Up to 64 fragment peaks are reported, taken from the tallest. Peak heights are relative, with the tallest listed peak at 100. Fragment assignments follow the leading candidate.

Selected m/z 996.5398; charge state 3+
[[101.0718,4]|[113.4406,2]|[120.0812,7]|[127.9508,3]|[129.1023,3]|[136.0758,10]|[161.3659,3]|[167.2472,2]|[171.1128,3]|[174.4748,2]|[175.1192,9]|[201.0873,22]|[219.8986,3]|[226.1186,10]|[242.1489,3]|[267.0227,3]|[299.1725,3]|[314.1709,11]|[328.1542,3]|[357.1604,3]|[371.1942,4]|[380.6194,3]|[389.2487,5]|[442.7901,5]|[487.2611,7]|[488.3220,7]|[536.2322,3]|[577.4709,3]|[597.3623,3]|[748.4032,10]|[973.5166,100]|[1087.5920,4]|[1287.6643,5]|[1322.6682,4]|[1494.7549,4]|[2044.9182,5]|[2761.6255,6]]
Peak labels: y8 973.5166, b2 201.0873, b3 314.1709, y6 748.4032, internal-PQ 226.1186, immonium Y 136.0758, y1 175.1192, y8(2+) 487.2611, y4 488.3220, y11 1287.6643, y3 389.2487, immonium Q 101.0718, internal-IQ 242.1489, internal-LGQ 299.1725, internal-PQM 357.1604, internal-LG 171.1128, b6 597.3623
Proposed sequence: AELLGLGQSLIYSIQNSNIPQMEVTLR
Estimated probability: 0.90
Modified residues: none; Formula: C131H219N35O42S; Calculated mass: 2986.5798 Da; Share of listed intensity explained: 75%; Residues whose order the peaks leave open: A1-E2, L4-L6, G7-N16, S17-I19, P20-Q21, M22-E23, T25-L26

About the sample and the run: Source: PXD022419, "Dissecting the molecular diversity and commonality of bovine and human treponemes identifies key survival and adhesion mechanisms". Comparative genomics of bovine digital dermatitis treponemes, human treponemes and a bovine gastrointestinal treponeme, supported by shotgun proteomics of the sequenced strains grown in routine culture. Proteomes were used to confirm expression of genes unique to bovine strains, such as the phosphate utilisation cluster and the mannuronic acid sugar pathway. Enzyme: trypsin. Instrument of acquisition: Q Exactive.